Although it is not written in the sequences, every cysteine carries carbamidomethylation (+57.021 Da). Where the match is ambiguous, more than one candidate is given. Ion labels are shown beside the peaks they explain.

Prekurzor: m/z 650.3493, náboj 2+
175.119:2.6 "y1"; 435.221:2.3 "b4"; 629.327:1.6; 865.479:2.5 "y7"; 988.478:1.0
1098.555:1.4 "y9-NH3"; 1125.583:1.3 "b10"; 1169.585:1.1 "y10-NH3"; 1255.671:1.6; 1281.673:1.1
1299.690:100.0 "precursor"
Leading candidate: LALDIEIATYR with a sodium ion in place of a proton (+21.982 Da); the site is not settled (confidence 20%) / LALDLEIATYR and a sodium ion in place of a proton (+21.982 Da), position not fixed by the fragments (confidence 20%)
I/L variants: identical fragment masses.
Observed mass: 1298.684 Da

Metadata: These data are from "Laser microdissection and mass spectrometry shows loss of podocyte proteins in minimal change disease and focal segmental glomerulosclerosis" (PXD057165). Biological source: Homo sapiens. FFPE kidney sections on PEN slides, deparaffinized; glomeruli laser-microdissected; proteins extracted by heating at 98°C in Tris/zwittergent, reduced with TCEP, alkylated with iodoacetamide, digested with trypsin/LysC; label-free LC-MS/MS on Q Exactive. The sample was digested using trypsin. Instrument of acquisition: Q Exactive.